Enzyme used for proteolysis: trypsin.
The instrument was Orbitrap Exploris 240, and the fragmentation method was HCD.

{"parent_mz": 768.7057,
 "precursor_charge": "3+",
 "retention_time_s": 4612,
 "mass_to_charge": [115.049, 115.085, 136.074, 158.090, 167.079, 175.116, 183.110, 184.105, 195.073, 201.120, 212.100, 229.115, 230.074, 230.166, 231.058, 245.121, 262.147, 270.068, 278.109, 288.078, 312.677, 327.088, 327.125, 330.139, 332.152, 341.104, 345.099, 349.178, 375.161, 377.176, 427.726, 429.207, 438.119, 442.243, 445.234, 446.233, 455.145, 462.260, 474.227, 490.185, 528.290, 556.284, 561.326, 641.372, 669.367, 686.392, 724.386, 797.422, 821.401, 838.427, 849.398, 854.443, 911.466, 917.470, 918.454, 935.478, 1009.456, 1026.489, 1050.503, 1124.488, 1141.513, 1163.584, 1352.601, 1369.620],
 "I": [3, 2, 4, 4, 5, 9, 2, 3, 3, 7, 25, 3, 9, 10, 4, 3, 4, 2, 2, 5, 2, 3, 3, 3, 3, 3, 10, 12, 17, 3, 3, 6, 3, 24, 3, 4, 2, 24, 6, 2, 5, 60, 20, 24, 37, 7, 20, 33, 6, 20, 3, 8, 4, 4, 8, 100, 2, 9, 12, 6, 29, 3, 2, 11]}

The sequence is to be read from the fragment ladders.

The precursor at m/z 768.7057, charge 3+, has a neutral mass of 2303.095 Da.

y ions: C-terminus first, starting mass water plus a proton (19.018):
y1 175.116: +156.098 = R
y2 262.147: +87.031 = S
y3 349.178: +87.031 = S
y4 462.260: +113.082 = L/I
y5 561.326: +99.066 = V
y6 724.386: +163.060 = Y
y7 838.427: +114.041 = N
y8 935.478: +97.051 = P
y9 1050.503: +115.025 = D
y10 1163.584: +113.081 = L/I
MH+ minus the last y ion: 1140.52 = a gap, not read here

b series, reading in from the N-terminus, initial value a proton (1.007):
b2 442.243: +441.236 = possibly D + P, after taking off the terminal +229.16 (order not shown)
b3 556.284: +114.041 = N
b4 669.367: +113.083 = L/I
b5 797.422: +128.055 = Q
b6 854.443: +57.021 = G
b7 911.466: +57.023 = G
b8 1026.489: +115.023 = D
b9 1141.513: +115.024 = D
b11 1369.620: +228.107 = possibly D + L/I, or E + V, or M + P (order not shown)

These steps get as far as (441.236 Da)NLQGGDDLDPNYVLSSR, leaving the gaps open. L = Leu or Ile.

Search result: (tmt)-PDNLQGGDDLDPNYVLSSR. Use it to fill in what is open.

(tmt)-PD weighs 441.243, for the gap of 441.236.
Whole peptide: calculated 2303.123 Da, measured 2303.095.

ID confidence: near certain, 99%
Fragment assignments: y1 175.116; y2 262.147; y3 349.178; y4 462.260; y5 561.326; y6 724.386; y7 838.427; y8 935.478; y9 1050.503; y10 1163.584; b2 442.243; b3 556.284; b4 669.367; b5 797.422; b6 854.443; b7 911.466; b8 1026.489; b9 1141.513; b11 1369.620; y1-NH3 158.090; y2-NH3 245.121; y3-NH3 332.152; y4-NH3 445.234; y7-NH3 821.401; y8-H2O 917.470; y8-NH3 918.454; b8-NH3 1009.456; b9-NH3 1124.488; b11-NH3 1352.601; a3 528.290; a4 641.372; internal GG 115.049; internal LS-H2O 183.110; internal PN-CO 184.105; internal LS 201.120; internal PN 212.100; internal DL 229.115; internal DN 230.074; internal DD 231.058; internal NY 278.109; internal GDD 288.078; internal DPN 327.125; internal GGDD 345.099; internal PNY 375.161; internal NYV 377.176; internal PNYV 474.227; internal DPNY 490.185; imm(Y) 136.074; tag ion 230.166